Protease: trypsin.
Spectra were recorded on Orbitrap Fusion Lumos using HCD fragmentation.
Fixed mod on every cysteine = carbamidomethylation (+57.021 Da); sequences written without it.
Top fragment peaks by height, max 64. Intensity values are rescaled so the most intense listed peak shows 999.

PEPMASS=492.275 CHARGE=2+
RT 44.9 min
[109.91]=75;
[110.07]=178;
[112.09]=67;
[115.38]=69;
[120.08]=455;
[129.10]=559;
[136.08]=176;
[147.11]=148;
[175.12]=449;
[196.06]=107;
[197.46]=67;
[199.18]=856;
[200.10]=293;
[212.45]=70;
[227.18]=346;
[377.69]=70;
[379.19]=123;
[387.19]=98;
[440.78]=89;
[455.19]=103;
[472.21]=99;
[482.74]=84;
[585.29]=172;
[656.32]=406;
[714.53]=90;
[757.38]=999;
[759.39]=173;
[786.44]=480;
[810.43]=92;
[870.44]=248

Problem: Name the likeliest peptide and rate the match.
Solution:
1. ILTALCHR (confidence 0.99)

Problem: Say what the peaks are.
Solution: 175.12 is y1; 472.21 is y3; 585.29 is y4; 656.32 is y5; 757.38 is y6; 379.19 is y6^2+; 227.18 is b2; 455.19 is y3-17; 199.18 is a2; 110.07 is imm(H); 112.09 is imm(R-17)

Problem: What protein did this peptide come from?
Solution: Tyrosine-protein kinase BAZ1B (Baz1b, Q9Z277), residues 749 to 756.

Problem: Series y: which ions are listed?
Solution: y1, y3, y4, y5 and y6.